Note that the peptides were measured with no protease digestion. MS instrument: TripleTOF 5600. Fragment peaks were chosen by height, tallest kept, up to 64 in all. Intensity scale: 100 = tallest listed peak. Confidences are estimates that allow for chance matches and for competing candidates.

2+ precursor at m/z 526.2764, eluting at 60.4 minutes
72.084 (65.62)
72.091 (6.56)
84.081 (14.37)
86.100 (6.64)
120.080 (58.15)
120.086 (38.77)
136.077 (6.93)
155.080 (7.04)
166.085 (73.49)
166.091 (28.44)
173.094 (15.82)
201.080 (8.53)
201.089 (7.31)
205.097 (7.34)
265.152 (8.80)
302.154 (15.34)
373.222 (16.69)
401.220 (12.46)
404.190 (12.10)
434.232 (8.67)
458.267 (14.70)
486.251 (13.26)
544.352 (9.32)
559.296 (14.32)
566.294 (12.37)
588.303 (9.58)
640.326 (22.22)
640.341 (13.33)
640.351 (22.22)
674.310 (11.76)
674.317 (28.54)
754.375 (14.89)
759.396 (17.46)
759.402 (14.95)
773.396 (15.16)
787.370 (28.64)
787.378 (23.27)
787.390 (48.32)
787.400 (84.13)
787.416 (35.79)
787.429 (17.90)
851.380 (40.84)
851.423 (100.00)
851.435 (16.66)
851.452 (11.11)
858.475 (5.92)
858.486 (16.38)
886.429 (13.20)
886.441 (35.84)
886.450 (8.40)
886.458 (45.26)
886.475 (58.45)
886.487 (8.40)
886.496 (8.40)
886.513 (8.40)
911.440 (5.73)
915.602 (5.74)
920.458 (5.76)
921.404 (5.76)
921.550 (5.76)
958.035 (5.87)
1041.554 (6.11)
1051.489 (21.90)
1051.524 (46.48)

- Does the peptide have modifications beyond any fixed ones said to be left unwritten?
  No modification to report.

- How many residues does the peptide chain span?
  9 residues.

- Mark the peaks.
  K-17 immonium at 84.081, F immonium at 120.080, y1 at 166.085, y2 at 265.152, b4 at 486.251, y5 at 566.294, b6 at 640.326, a7 at 759.396, b7 at 787.400, b8 at 886.475

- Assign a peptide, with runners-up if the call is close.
  KEDLPGFVF (prob. 95%)